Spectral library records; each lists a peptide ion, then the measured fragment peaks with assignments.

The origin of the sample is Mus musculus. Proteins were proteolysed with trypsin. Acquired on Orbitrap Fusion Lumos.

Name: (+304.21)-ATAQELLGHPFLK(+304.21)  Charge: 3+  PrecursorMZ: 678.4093
[101.071, 60] "immonium Q"
[102.055, 48] "immonium E"
[110.072, 999] "immonium H"
[136.076, 139]
[159.093, 42]
[167.093, 162] "GH-28 internal"
[185.093, 67]
[195.089, 55] "GH internal"
[217.135, 135] "PF-28 internal"
[230.115, 31]
[230.171, 149]
[235.120, 46] "HP internal"
[245.130, 107] "PF internal"
[265.668, 27]
[305.216, 160] "intact tag"
[323.228, 43]
[338.703, 38]
[376.257, 123] "b1"
[388.291, 112]
[403.223, 52]
[404.770, 28] "y4(2+)"
[418.301, 42]
[451.322, 345] "y1"
[452.284, 31]
[461.306, 40]
[464.294, 53]
[477.302, 118] "b2"
[504.317, 30]
[548.340, 173] "b3"
[564.408, 239] "y2"
[565.363, 93]
[565.856, 43]
[575.896, 49]
[579.371, 38]
[600.872, 35]
[621.429, 45]
[647.437, 32]
[648.400, 47] "a4"
[653.417, 49]
[657.891, 51]
[658.396, 71]
[676.399, 246] "b4"
[699.412, 29]
[699.916, 33]
[700.413, 62]
[708.419, 29]
[708.920, 39]
[709.424, 39]
[711.476, 145] "y3"
[718.483, 186]
[748.420, 27]
[777.452, 63] "a5"
[805.441, 597] "b5"
[808.529, 480] "y4"
[819.458, 40]
[890.538, 50] "a6"
[918.526, 290] "b6"
[927.568, 28]
[1002.615, 35] "y6"
[1031.613, 138] "b7"
[1043.583, 28]
[1070.593, 36]
[1088.631, 178] "b8"
[1201.619, 28]
P(correct): 0.99

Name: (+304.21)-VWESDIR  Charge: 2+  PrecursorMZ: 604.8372
[102.055, 16] "immonium E"
[110.072, 63]
[112.087, 18] "immonium R-17"
[115.087, 19]
[116.071, 26]
[120.081, 31]
[136.077, 24]
[156.114, 50]
[158.093, 58] "y1-17"
[159.092, 47] "immonium W"
[173.150, 10]
[175.120, 314] "y1"
[201.124, 17]
[221.170, 11]
[230.171, 58]
[249.166, 12]
[253.167, 21]
[270.193, 12] "y2-18"
[271.178, 82] "y2-17"
[288.204, 999] "y2"
[298.188, 20]
[305.215, 78] "intact tag"
[316.129, 35] "WE internal"
[323.226, 17]
[376.292, 75] "a1"
[386.205, 14] "y3-17"
[403.163, 11] "WES internal"
[403.231, 12] "y3"
[404.285, 157] "b1"
[407.254, 10]
[408.259, 16]
[436.256, 21]
[451.322, 25]
[473.236, 12] "y4-17"
[490.265, 66] "y4"
[500.177, 12]
[501.163, 13]
[518.189, 36] "WESD internal"
[562.363, 12] "a2"
[590.362, 53] "b2"
[619.310, 12] "y5"
[691.410, 15] "a3"
[719.407, 52] "b3"
[765.344, 11]
[766.346, 12]
[771.340, 13]
[788.366, 18] "y6-17"
[805.386, 42] "y6"
[806.436, 15] "b4"
[904.460, 12]
[921.469, 143] "b5"
[961.474, 15]
[979.507, 31]
[1030.503, 22]
[1034.526, 18]
[1035.519, 52]
[1036.524, 83]
[1047.527, 91]
[1052.543, 189]
[1053.546, 323]
[1081.543, 16]
P(correct): 0.99